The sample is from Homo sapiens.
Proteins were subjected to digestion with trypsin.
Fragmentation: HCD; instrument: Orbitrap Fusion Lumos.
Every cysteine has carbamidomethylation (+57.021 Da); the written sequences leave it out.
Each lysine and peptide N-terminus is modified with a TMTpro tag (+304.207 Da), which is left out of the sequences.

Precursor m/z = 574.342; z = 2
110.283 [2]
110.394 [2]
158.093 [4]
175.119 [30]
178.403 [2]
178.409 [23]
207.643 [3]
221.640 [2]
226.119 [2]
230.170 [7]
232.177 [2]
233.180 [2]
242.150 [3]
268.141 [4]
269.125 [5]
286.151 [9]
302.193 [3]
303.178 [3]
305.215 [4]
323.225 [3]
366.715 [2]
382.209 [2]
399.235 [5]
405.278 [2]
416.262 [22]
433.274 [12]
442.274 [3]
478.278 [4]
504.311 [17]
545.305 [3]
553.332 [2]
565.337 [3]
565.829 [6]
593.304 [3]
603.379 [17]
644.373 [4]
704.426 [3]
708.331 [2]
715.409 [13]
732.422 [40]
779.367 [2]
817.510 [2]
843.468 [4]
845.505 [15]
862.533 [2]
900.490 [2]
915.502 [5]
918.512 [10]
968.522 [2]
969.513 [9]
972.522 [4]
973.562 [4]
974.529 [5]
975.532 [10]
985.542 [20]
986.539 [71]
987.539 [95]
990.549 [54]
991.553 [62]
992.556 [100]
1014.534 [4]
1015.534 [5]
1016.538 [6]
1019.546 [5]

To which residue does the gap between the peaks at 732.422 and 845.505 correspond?
Observed 113.083, residue mass 113.084, matched to leucine or isoleucine (L/I).

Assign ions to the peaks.
175.119 y1
303.178 y2
416.262 y3
545.305 y4
644.373 y5
715.409 y6
433.274 b1
504.311 b2
603.379 b3
732.422 b4
845.505 b5
973.562 b6
158.093 y1-NH3
286.151 y2-NH3
399.235 y3-NH3
405.278 a1
704.426 a4
817.510 a5
565.337 precursor-H2O++
565.829 precursor-NH3++
305.215 cleaved tag

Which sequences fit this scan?
  QAVELQR, confident, 99%